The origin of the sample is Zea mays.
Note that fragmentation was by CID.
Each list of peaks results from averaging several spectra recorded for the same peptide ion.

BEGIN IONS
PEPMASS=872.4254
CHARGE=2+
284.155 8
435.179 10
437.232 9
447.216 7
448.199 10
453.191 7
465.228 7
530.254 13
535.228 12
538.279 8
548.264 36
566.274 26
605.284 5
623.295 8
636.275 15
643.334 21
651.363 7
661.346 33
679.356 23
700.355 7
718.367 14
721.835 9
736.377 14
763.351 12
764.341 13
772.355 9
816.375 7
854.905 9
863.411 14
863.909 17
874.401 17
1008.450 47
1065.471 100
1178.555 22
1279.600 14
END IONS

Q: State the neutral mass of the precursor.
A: The expression (m/z − 1.00728) × 2 evaluates to 1742.836 Da.

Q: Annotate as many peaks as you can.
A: 448.199 y(4), 535.228 y(5), 636.275 y(6), 1008.450 y(9), 1065.471 y(10), 1178.555 y(11), 1279.600 y(12), 721.835 y(13)^2+, 772.355 y(14)^2+, 465.228 b(4), 566.274 b(5), 679.356 b(6), 736.377 b(7), 763.351 y(14)-H2O^2+, 284.155 b(3)-H2O, 447.216 b(4)-H2O, 548.264 b(5)-H2O, 661.346 b(6)-H2O, 718.367 b(7)-H2O, 437.232 a(4), 538.279 a(5), 651.363 a(6), 863.411 precursor-H2O^2+, 863.909 precursor-NH3^2+, 453.191 int STYT

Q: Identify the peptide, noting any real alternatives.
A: {"ISTYTIGPFQTSN(+0.98)GEK": 0.99}